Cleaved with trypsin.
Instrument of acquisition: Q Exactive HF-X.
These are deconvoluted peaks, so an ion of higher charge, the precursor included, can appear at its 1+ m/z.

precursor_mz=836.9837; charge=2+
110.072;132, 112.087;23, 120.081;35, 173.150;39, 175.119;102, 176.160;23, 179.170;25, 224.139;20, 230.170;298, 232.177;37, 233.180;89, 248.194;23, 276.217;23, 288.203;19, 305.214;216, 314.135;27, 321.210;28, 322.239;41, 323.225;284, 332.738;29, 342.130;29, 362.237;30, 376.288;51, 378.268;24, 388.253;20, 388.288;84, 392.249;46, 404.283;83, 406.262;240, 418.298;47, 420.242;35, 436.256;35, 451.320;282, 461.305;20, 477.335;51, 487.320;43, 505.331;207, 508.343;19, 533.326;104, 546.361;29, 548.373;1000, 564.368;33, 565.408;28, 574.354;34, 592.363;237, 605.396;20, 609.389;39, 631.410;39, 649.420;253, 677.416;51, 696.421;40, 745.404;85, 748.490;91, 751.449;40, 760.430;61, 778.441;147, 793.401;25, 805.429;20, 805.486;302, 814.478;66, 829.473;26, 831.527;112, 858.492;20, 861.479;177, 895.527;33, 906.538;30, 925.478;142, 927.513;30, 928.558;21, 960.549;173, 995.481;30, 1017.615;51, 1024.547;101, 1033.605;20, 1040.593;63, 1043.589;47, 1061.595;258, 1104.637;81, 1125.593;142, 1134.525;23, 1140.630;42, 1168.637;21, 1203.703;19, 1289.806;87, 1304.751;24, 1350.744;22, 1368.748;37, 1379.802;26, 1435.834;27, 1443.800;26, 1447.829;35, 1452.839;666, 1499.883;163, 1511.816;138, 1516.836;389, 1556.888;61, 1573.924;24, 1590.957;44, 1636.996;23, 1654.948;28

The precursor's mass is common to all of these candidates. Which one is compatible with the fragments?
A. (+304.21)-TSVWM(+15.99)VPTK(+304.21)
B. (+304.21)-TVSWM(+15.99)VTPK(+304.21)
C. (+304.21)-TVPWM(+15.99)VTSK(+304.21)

(B)
The number of matched b and y ions is 9 for A, 13 for B and 4 for C.

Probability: 0.99
Fragment ions: tag ion 305.214 | a1 378.268 | b1 406.262 | y1 451.320 | a2 477.335 | b2-18 487.320 | b2 505.331 | y2 548.373 | a3 564.368 | b3-18 574.354 | b3 592.363 | y3-18 631.410 | y3 649.420 | y4 748.490 | b4-18 760.430 | b4 778.441 | y5-64 831.527 | b5-64 861.479 | y5 895.527 | b5 925.478 | b6-64 960.549 | b6 1024.547 | b7-64 1061.595 | y7-64 1104.637 | b7 1125.593 | y7 1168.637 | y8-64 1203.703